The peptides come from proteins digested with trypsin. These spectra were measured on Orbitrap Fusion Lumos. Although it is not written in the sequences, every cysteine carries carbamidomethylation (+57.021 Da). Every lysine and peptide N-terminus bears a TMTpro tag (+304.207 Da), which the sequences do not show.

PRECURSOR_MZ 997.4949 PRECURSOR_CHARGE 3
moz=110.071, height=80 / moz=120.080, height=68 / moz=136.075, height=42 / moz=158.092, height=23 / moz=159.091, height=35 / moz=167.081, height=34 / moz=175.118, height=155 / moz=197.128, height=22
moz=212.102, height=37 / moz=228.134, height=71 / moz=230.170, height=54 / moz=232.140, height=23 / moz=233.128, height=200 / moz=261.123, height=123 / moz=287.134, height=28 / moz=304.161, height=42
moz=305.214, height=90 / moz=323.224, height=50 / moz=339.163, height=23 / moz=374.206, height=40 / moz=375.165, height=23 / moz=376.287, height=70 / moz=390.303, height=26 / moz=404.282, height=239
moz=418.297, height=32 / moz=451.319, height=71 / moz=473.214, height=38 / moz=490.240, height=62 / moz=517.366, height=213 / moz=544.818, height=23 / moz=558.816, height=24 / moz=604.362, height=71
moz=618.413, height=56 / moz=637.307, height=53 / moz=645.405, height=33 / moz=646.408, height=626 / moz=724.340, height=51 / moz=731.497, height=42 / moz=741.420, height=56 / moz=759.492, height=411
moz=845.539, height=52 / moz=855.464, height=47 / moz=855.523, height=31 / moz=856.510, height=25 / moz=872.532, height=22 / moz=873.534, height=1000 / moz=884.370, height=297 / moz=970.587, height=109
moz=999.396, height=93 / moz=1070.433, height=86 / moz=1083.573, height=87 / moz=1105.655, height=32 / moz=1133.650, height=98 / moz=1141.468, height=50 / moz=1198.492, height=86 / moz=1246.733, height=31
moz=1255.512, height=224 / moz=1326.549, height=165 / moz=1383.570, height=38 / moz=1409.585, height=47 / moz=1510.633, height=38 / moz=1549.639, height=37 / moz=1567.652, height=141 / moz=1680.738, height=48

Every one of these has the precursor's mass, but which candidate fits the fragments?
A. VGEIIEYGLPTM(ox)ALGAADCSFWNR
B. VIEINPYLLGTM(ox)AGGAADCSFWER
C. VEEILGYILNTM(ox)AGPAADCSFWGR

VIEINPYLLGTM(ox)AGGAADCSFWER, option B.

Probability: 0.99
Ions assigned:
y1 175.118
y2 304.161
y3 490.240
y4 637.307
y5 724.340
y6 884.370
y7 999.396
y8 1070.433
y9 1141.468
y10 1198.492
y11 1255.512
y12 1326.549
b1 404.282
b2 517.366
b3 646.408
b4 759.492
b5 873.534
b6 970.587
b7 1133.650
b8 1246.733
y1-17 158.092
y2-17 287.134
y3-17 473.214
y13-64 1409.585
y14-64 1510.633
y15-64 1567.652
y16-64 1680.738
b5-18 855.523
b5-17 856.510
a1 376.287
a3 618.413
a4 731.497
a5 845.539
a7 1105.655
int. NP 212.102
int. IN 228.134
int. PY-28 233.128
int. PY 261.123
int. PYL 374.206
int. NPY 375.165
Imm-F 120.080
Imm-Y 136.075
Imm-W 159.091
cleaved tag 305.214